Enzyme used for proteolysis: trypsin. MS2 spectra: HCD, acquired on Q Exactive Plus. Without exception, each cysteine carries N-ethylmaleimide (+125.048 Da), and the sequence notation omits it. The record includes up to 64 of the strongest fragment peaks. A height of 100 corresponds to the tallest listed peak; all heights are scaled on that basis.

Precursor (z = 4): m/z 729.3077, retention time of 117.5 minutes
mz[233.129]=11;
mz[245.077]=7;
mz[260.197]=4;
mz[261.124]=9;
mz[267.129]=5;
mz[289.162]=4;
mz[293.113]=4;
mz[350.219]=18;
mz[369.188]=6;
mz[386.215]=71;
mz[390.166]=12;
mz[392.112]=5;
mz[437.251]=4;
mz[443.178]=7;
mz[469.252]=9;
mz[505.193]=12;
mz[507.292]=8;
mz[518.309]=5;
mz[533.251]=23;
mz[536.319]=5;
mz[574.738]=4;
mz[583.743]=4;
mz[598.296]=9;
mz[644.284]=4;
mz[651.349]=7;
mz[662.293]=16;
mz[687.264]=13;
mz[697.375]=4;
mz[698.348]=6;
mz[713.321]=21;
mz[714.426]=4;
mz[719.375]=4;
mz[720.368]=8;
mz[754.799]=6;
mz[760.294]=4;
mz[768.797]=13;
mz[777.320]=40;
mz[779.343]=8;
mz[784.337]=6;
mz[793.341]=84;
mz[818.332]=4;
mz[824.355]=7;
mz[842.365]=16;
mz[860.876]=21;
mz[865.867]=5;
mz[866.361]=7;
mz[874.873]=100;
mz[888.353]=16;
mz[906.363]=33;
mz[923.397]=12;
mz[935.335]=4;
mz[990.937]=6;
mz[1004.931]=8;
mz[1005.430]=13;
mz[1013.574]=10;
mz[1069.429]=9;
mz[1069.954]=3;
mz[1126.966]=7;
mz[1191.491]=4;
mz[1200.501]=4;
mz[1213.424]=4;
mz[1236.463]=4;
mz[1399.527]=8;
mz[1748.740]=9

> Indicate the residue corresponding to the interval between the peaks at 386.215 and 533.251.
It works out to 147.036, which fits methionine (M) with oxidation (residue mass 147.035).

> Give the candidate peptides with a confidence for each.
1. IVHSVDYYNHCEYPYEDEM(ox)PNR (confidence 99%)

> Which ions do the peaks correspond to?
874.873 is b13++ | 793.341 is b12++ | 386.215 is y3 | 777.320 is y6 | 906.363 is y7 | 533.251 is y4 | 713.321 is y6-CH4SO | 350.219 is b3 | 888.353 is y7-H2O | 662.293 is y5 | 842.365 is y7-CH4SO | 1005.430 is y8-CH4SO | 505.193 is int(PYED) | 923.397 is b14++ | 390.166 is int(EYP) | 233.129 is int(YP-CO) | 261.124 is int(YP) | 1748.740 is b13 | 1069.429 is y8 | 469.252 is y4-CH4SO | 598.296 is y5-CH4SO | 1004.931 is b15++ | 1126.966 is b17++ | 651.349 is b6 | 245.077 is int(ED) | 866.361 is b13-NH3++ | 369.188 is y3-NH3 | 784.337 is b12-H2O++ | 518.309 is b5-H2O | 536.319 is b5 | 865.867 is b13-H2O++ | 267.129 is y4++ | 392.112 is int(DEM(ox)) | 583.743 is y9++ | 437.251 is b4 | 289.162 is y2 | 1191.491 is b18++ | 760.294 is y6-NH3 | 644.284 is y5-H2O | 574.738 is y9-H2O++ | 293.113 is int(EY)